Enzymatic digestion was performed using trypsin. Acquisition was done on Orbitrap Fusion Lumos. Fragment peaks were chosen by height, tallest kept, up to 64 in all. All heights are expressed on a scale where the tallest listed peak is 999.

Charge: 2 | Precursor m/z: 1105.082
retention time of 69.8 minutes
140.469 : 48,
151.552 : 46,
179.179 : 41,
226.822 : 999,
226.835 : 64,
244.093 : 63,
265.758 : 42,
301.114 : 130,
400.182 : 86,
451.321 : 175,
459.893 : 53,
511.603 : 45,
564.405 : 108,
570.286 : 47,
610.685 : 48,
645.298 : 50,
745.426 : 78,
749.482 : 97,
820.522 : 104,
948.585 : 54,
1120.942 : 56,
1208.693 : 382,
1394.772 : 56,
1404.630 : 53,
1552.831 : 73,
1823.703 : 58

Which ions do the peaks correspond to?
{"y1 +K[TMTpro]": 451.32, "y2 +L": 564.41, "y4 +NA": 749.48, "y5 +A": 820.52, "y6 +Q": 948.59, "y8 +PY": 1208.69, "y9 +W": 1394.77, "y11 +SA": 1552.83, "b2 +NE": 244.09, "b3 +G": 301.11, "b4 +V": 400.18, "b6 +VA": 570.29, "int(PYQANA)": 645.30}

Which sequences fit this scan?
  NEGVVASSAWPYQANALK[TMTpro] [99%]

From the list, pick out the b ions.
b2, b3, b4 and b6.

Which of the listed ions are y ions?
y1, y2, y4, y5, y6, y8, y9 and y11.

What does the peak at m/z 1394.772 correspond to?
The signal at m/z 1394.772 is annotated y9: the last 9 residues (WPYQANALK), charge 1+.